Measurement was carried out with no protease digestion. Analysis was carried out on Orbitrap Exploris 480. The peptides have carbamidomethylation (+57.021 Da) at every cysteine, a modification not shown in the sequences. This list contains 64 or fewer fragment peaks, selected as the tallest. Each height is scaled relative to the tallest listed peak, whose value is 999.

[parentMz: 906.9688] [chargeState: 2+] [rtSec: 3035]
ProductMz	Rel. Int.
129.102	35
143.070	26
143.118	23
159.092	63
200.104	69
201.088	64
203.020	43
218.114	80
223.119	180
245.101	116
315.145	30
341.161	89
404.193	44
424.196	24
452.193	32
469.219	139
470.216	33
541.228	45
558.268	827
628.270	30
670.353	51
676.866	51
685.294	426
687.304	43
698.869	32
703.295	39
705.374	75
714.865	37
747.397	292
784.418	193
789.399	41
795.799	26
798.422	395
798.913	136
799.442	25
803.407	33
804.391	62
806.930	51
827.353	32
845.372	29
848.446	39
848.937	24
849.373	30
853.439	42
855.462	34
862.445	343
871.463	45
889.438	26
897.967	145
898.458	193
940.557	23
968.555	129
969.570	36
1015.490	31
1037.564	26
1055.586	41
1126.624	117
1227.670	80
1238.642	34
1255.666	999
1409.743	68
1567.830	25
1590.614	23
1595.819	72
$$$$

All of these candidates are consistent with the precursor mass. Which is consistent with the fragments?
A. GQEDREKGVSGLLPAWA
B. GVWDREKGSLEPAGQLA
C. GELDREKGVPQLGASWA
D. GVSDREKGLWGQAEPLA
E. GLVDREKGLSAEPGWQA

GLVDREKGLSAEPGWQA, candidate E. Ion matches (b and y): 2 for A, 3 for B, 1 for C, 1 for D and 18 for E.

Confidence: very high, 99%
Peak assignments: 143.118 -> a(2)+; 159.092 -> W immonium; 200.104 -> y(2)-H2O+; 201.088 -> y(2)-NH3+; 218.114 -> y(2)+; 315.145 -> internal WQ; 341.161 -> internal PGW; 404.193 -> y(3)+; 469.219 -> internal PGWQ; 558.268 -> y(5)+; 670.353 -> b(6)+; 676.866 -> b(13)++; 687.304 -> y(6)+; 705.374 -> b(14)++; 714.865 -> y(13)++; 845.372 -> y(8)+; 853.439 -> b(16)-H2O++; 855.462 -> b(8)+; 862.445 -> b(16)++; 897.967 -> precursor-H2O++; 898.458 -> precursor-NH3++; 940.557 -> a(9)+; 968.555 -> b(9)+; 1015.490 -> y(10)+; 1055.586 -> b(10)+; 1126.624 -> b(11)+; 1227.670 -> a(12)+; 1238.642 -> b(12)-NH3+; 1255.666 -> b(12)+; 1409.743 -> b(14)+; 1567.830 -> a(15)+; 1595.819 -> b(15)+